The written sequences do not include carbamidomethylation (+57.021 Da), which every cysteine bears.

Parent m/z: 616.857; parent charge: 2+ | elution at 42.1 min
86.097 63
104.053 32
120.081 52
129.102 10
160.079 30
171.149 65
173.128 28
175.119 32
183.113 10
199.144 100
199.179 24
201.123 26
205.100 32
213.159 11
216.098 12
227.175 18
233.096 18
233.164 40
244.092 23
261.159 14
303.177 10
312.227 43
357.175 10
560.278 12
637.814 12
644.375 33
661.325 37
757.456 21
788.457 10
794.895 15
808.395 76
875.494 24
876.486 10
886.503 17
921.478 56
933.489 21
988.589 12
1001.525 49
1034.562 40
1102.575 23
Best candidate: VVILFTQEQR
Assignment confidence: secure, 99%
PTMs: none | Bonds covered: 7 of 9 | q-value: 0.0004 | Neutral mass: 1231.699 Da
Peak assignments: imm(L/I) (86.097) | imm(F) (120.081) | a(2) (171.149) | y(1) (175.119) | b(2) (199.144) | int. IL-CO (199.179) | int. VI (213.159) | int. IL (227.175) | int. LF-CO (233.164) | int. LF (261.159) | y(2) (303.177) | b(3) (312.227) | y(4) (560.278) | y(5) (661.325) | y(6) (808.395) | y(7) (921.478) | y(8) (1034.562)
Another precursor seems to contribute: MTDEINEIIR/2 at m/z 617.31, with b(2) (233.096) | y(5) (644.375) | y(6) (757.456) | y(7) (886.503) | y(8) (1001.525) | y(9) (1102.575)

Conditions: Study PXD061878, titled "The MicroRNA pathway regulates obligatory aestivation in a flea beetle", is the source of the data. The sample was taken from Psylliodes chrysocephalus. Recorded for this sample: material: whole body, adult females (pool of 4). The digesting enzyme was trypsin. These are HCD spectra acquired on Q Exactive.